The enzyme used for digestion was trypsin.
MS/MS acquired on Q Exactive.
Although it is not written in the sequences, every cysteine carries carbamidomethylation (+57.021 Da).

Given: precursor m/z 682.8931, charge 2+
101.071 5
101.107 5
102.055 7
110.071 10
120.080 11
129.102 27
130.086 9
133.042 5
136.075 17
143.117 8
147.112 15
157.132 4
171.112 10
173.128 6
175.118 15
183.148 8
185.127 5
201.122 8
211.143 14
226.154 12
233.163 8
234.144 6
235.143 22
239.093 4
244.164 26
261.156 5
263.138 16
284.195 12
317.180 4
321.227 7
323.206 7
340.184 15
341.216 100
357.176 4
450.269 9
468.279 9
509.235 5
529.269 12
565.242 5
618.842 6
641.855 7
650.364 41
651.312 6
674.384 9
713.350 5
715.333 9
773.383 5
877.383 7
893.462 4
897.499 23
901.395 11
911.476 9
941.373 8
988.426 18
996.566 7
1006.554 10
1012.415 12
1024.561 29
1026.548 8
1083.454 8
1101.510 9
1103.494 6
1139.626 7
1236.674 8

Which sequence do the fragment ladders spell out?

Precursor (2+) at m/z 682.8931: neutral mass 1363.772 Da.

Series: y; read from: C-terminus; start: water plus a proton (19.018):
y1 147.112: +128.094 = K
y2 244.164: +97.052 = P
y3 341.216: +97.052 = P
y? 897.499: +556.283 = a gap (residues unknown)
y? 1026.548: +129.049 = E
y? 1139.626: +113.078 = L/I
y? 1236.674: +97.048 = P
Intact peptide (MH+) less the final y ion: 128.10 = K

Series: b; read from: N-terminus; start: a proton (1.007):
b2 226.154: +225.147 = maybe K + P; order not shown
b4 468.279: +242.125 = maybe E + L/I, or K + N; order not shown
b? 911.476: +443.197 = a gap (residues unknown)
b? 1024.561: +113.085 = L/I
Taking water and the last b ion from MH+ leaves 322.21 = a gap (residues unknown)

Sequence with mass gaps: KPLE[gap 443.197]LPPK. L = Leu or Ile.

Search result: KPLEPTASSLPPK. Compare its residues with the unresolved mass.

443.197 Da is PTASS, whose residues add up to 443.202.
Whole peptide: calculated 1363.771 Da, measured 1363.772.

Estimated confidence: 99%
Fragment assignments: y1 147.112, y2 244.164, y3 341.216, y9 897.499, y10 1026.548, y11 1139.626, y12 1236.674, y12^2 618.842, b2 226.154, b4 468.279, b9 911.476, b10 1024.561, y1-H2O 129.102, y1-NH3 130.086, y3-H2O 323.206, b3-H2O 321.227, b4-H2O 450.269, b9-H2O 893.462, b10-H2O 1006.554, a1 101.107, a10 996.566, int(SL-CO) 173.128, int(PL-CO) 183.148, int(SL) 201.122, int(PL) 211.143, int(PLE) 340.184, int(PTAS) 357.176, imm E 102.055
Probable co-eluting peptide: VYLSGEGEPAGER (2+, m/z 682.33): y1 175.118, b2 263.138, y5 529.269, y7 715.333, y9 901.395, y10 988.426, y11 1101.510